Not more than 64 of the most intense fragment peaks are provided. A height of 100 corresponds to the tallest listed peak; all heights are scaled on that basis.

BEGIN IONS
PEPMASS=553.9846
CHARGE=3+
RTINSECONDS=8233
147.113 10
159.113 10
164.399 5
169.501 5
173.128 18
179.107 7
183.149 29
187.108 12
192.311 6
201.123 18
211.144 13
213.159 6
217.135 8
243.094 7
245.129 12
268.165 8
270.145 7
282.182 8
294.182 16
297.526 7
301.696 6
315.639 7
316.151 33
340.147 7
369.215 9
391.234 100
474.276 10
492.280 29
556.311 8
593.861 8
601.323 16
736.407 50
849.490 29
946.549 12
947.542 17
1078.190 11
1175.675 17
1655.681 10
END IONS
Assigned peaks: y1 147.11 | y2 294.18 | y3 391.23 | y4 492.28 | y6 736.41 | y7 849.49 | y8 946.55 | b2 187.11 | b6 601.32 | y4-H2O 474.28 | b3-H2O 268.17 | b4-H2O 369.22 | a2 159.11 | VT-CO internal 173.13 | LP-CO internal 183.15 | VT internal 201.12 | LP internal 211.14 | LM-CO internal 217.14 | LM internal 245.13 | TVD internal 316.15
Best candidate: VSVTVDLPLMLTPFK
Confidence: confident
Modified residues: none
Molecular formula: C78H130N16O21S
Theoretical neutral mass: 1658.9317 Da
Matched intensity: 75%
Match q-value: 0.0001
Precursor neutral mass: 1658.932 Da

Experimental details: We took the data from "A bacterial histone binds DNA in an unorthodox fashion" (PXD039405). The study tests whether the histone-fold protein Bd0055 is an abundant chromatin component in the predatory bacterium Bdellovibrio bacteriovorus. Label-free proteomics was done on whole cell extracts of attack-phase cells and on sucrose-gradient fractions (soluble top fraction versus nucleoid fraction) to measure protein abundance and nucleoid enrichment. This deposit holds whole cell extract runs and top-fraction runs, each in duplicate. Conditions of this sample: organism: Bdellovibrio bacteriovorus; material: cells; extract: whole cell extract; method: Q Exactive, HCD, 120 min gradient. The digestion used trypsin. Fragmentation mode: HCD.